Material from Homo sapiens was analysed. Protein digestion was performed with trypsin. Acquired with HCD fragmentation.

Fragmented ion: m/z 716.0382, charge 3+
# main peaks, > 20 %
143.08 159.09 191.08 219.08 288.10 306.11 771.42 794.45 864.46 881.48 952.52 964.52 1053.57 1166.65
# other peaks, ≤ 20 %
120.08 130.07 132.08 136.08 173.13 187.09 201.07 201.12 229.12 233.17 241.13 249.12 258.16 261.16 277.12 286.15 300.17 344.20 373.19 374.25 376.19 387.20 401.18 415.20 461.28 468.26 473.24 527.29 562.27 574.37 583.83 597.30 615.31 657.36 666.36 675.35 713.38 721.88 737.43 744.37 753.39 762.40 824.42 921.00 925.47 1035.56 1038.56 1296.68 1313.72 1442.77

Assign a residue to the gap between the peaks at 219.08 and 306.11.
The match is serine (S): gap 87.03, residue mass 87.03.

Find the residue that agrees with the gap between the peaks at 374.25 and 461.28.
The match is serine (S): gap 87.03, residue mass 87.03.

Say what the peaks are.
374.25: y3 +ARK, 461.28: y4 +S, 574.37: y5 +L, 737.43: y6 +Y, 794.45: y7 +G, 881.48: y8 +S, 952.52: y9 +A, 1053.57: y10 +T, 527.29: y10++, 1166.65: y11 +I, 583.83: y11++, 1313.72: y12 +F, 657.36: y12++, 1442.77: y13 +E, 721.88: y13++, 771.42: y14++ +V, 864.46: y15++ +W, 921.00: y16++ +L, 964.52: y17++ +S, 219.08: b2 +SM, 306.11: b3 +S, 1035.56: y10-H2O, 1296.68: y12-NH3, 713.38: y13-NH3++, 201.07: b2-H2O, 288.10: b3-H2O, 401.18: b4-H2O, 191.08: a2, 173.13: SL-CO internal, 201.12: SL internal, 229.12: VE internal, 233.17: FI-CO internal, 249.12: EF-CO internal, 258.16: WV-CO internal, 261.16: FI internal, 277.12: EF internal, 286.15: WV internal, 300.17: LW internal, 376.19: VEF internal, 387.20: SLW internal, 415.20: WVE internal, 562.27: WVEF internal, 120.08: imm. F, 136.08: imm. Y, 159.09: imm. W

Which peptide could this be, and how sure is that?
#1 SMSLWVEFITASGYLSARK, 0.99

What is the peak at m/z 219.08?
It is b2 at m/z 219.08: the first 2 residues (SM), charge 1+.